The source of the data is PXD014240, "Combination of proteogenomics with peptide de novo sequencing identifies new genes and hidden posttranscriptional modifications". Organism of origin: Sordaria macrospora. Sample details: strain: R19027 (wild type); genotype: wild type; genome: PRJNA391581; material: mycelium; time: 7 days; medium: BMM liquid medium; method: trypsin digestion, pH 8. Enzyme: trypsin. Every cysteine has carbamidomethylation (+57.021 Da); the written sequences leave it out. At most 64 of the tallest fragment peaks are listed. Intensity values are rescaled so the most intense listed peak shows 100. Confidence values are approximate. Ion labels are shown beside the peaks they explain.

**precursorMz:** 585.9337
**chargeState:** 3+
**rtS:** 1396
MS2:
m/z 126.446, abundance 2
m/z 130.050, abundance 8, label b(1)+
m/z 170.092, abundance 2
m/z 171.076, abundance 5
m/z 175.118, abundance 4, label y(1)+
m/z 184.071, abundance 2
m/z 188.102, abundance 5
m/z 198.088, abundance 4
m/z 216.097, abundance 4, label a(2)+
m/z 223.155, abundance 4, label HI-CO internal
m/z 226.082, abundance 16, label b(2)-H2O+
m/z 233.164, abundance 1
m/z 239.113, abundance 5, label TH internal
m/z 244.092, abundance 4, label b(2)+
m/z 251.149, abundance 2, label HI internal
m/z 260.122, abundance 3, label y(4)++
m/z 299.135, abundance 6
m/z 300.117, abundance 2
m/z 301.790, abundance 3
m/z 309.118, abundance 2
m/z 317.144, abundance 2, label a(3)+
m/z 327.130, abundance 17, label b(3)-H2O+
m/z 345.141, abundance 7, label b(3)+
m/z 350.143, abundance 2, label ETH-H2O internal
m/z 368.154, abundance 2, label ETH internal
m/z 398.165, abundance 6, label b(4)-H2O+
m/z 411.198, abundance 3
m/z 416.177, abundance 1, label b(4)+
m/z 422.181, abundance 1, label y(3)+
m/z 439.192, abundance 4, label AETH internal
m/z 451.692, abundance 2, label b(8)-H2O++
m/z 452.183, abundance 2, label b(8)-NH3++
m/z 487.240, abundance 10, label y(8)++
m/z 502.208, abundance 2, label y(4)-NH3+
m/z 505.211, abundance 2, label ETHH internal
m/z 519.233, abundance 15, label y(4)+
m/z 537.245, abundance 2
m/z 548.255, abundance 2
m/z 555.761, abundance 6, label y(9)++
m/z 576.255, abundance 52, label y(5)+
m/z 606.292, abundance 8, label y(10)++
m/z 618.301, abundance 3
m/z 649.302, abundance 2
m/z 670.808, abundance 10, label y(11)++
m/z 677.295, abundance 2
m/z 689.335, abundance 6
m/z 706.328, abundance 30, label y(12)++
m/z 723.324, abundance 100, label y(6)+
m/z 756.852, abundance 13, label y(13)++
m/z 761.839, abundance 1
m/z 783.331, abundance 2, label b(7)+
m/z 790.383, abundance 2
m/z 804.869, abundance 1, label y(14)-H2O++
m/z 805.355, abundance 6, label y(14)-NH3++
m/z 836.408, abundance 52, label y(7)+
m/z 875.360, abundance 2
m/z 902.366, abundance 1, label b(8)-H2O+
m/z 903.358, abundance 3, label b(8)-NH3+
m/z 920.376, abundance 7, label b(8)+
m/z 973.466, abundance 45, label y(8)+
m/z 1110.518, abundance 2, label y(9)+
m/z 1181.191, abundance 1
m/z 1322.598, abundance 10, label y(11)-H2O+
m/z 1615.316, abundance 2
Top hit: (+42.01)-SNTAETHHIFGPSCR - 99%
Modifications: acetylation on the N-terminus
Formula: C73H110N24O25S
Theoretical neutral mass: 1754.7795 Da
Matched intensity: 89%
Bond coverage: 13 of 14
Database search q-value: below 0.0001
Protein match: DDHD domain-containing protein (SMACR_08800, A0A8S8ZF57)
Protein's organism: Sordaria macrospora
Observed mass: 1754.779 Da
Order not shown by the fragments: S13-C14